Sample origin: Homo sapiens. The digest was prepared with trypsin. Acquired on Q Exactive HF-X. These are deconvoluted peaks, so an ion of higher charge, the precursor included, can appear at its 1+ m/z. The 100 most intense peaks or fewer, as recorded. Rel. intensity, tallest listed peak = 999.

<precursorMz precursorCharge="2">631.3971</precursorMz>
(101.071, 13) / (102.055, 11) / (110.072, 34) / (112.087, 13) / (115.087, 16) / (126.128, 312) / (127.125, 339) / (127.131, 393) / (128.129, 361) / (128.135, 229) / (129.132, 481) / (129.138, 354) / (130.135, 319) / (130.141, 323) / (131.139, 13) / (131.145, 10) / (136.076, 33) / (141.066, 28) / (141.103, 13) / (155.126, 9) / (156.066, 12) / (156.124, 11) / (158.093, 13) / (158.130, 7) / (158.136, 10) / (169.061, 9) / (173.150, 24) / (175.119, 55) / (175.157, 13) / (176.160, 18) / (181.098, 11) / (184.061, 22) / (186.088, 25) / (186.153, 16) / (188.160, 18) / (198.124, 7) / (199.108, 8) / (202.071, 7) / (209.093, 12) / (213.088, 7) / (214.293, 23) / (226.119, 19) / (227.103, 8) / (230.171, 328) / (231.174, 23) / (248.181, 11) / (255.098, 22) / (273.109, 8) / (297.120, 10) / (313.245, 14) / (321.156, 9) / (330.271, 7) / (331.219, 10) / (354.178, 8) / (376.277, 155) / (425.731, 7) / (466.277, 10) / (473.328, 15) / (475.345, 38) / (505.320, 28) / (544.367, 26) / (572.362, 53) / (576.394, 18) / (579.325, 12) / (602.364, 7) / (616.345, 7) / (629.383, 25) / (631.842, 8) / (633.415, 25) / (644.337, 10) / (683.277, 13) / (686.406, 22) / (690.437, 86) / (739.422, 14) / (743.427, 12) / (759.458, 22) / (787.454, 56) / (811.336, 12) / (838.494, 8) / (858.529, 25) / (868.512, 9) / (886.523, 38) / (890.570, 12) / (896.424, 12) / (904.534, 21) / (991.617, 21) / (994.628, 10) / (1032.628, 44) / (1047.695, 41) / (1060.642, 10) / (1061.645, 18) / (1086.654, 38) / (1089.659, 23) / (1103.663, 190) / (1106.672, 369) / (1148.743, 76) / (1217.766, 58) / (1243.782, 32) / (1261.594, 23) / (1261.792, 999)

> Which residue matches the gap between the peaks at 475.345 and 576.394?
The observed gap, 101.049, agrees with the residue mass of threonine (T), 101.048.

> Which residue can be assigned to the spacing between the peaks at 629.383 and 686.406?
The two peaks differ by 57.023; this matches glycine (G), residue mass 57.021.

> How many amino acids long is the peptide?
8 residues in total.

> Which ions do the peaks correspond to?
376.277 = y1; 475.345 = y2; 576.394 = y3; 633.415 = y4; 690.437 = y5; 1047.695 = y6; 1148.743 = y7; 572.362 = b3; 629.383 = b4; 686.406 = b5; 787.454 = b6; 886.523 = b7; 868.512 = b7-H2O; 544.367 = a3; 759.458 = a6; 858.529 = a7; 1261.792 = parent; 230.171 = intact tag; 126.128 = reporter ion; 127.125 = reporter ion; 127.131 = reporter ion; 128.129 = reporter ion; 128.135 = reporter ion; 129.132 = reporter ion; 129.138 = reporter ion; 130.135 = reporter ion; 130.141 = reporter ion; 131.139 = reporter ion; 131.145 = reporter ion; 231.174 = intact tag iso1

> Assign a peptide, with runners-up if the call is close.
(ac)-ATK(tmt)GGTVK(tmt), very high

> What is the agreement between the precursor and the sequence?
Compared with the calculated m/z (631.3976), the error amounts to -0.9 ppm.